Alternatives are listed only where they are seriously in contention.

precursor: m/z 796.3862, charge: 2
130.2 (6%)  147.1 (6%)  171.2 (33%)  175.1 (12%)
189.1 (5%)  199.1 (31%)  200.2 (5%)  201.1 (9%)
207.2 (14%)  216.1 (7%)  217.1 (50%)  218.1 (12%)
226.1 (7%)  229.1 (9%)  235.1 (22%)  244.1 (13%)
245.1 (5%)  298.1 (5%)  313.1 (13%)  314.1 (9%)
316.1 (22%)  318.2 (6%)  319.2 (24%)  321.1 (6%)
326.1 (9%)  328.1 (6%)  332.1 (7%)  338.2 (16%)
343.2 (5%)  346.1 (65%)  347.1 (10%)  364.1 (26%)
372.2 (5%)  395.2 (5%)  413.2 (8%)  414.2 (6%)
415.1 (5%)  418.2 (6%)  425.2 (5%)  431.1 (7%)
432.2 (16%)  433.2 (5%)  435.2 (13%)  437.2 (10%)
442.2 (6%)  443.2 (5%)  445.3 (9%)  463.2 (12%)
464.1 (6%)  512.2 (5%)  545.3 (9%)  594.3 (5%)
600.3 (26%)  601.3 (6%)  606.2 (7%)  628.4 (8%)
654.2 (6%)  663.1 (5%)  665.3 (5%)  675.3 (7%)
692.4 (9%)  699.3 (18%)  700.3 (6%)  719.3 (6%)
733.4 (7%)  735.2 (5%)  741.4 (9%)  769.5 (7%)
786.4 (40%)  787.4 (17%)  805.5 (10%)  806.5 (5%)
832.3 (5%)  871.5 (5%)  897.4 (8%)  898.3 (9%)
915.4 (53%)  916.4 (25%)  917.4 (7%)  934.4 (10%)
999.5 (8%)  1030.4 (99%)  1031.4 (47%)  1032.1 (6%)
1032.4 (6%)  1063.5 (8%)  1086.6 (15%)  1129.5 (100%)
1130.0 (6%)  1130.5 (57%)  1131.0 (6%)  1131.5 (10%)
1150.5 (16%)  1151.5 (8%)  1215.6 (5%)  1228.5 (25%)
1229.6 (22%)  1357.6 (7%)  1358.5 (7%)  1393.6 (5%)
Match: FSEVVDESVYVYR
P(correct): 99%
PTMs: none; Chemical formula: C73H106N16O24; Calculated monoisotopic mass: 1590.7566 Da; Precursor error: +0.8 ppm; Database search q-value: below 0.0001; Organism: Trichodesmium erythraeum; Order not fixed by the main ion series: F1-S2
Labelled peaks:
  175.1 y1+
  338.2 y2+
  437.2 y3+
  600.3 y4+
  699.3 y5+
  786.4 y6+
  915.4 y7+
  1030.4 y8+
  1129.5 y9+
  1228.5 y10+
  1357.6 y11+
  235.1 b2+
  364.1 b3+
  463.2 b4+
  321.1 y2-NH3+
  897.4 y7-H2O+
  898.3 y7-NH3+
  217.1 b2-H2O+
  346.1 b3-H2O+
  445.3 b4-H2O+
  207.2 a2+
  435.2 a4+
  601.3 y4+ iso1
  700.3 y5+ iso1
  916.4 y7+ iso1
  1031.4 y8+ iso1
  1229.6 y10+ iso1
  1358.5 y11+ iso1

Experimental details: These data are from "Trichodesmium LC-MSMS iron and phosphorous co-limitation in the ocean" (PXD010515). Source species: Trichodesmium erythraeum IMS101. The proteins had been digested by trypsin. Acquisition instrument: Orbitrap Fusion. The fragment scans are low resolution (about ±0.5 m/z).